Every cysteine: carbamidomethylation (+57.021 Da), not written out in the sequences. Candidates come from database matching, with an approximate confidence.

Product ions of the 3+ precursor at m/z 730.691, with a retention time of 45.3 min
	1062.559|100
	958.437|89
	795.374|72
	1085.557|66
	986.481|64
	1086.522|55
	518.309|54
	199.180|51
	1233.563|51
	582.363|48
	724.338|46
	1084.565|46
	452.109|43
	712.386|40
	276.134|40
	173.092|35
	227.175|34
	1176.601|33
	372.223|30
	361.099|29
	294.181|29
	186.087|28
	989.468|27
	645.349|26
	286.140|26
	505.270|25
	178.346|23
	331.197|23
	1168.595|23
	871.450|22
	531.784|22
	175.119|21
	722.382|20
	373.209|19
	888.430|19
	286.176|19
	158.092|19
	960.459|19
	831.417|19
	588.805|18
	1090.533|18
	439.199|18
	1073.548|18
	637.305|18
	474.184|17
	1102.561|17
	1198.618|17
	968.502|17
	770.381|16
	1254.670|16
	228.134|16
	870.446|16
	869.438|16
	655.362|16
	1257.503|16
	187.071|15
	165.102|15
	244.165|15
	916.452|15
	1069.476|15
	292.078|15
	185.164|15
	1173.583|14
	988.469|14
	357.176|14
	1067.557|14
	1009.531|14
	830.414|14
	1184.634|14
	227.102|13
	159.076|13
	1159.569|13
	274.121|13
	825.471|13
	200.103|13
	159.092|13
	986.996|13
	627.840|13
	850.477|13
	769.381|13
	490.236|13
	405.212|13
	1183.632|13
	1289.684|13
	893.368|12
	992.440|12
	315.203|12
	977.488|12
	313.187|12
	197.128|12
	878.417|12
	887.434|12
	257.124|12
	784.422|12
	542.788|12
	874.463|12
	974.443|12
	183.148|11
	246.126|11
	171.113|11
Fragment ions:
315.20	y3
372.22	y4
582.36	y6
784.42	y8
871.45	y9
986.48	y10
1085.56	y11
1198.62	y12
186.09	b2
257.12	b3
893.37	b9
992.44	b10
1067.56	y11-18
158.09	a2
Proposed peptide: NAAEGTYDAVIVDSSDPIGPAK
Confidence in the match: firm, 99%
Mods: none
Molecular formula: C94H148N24O36
Calculated monoisotopic mass: 2189.0488 Da
Intensity explained: 16%
Backbone bonds with an ion: 11 of 21
Observed mass: 2189.051 Da
Order taken from the database: N1-A2, E4-A9, S15-D16, P17-I18, P20-K22
Further peaks fit a co-eluting peptide: LIFQYASFNNSR (2+, m/z 730.37): y1 175.12, b2 227.18, y4 490.24, y5 637.31, y6 724.34, y7 795.37, y8 958.44, y10 1233.56

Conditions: Sample: Arabidopsis thaliana. Sample details: material: whole seedlings; time: 11 days old. Digest: trypsin. Peptides were fragmented with HCD and the spectra were recorded on Orbitrap Fusion Lumos.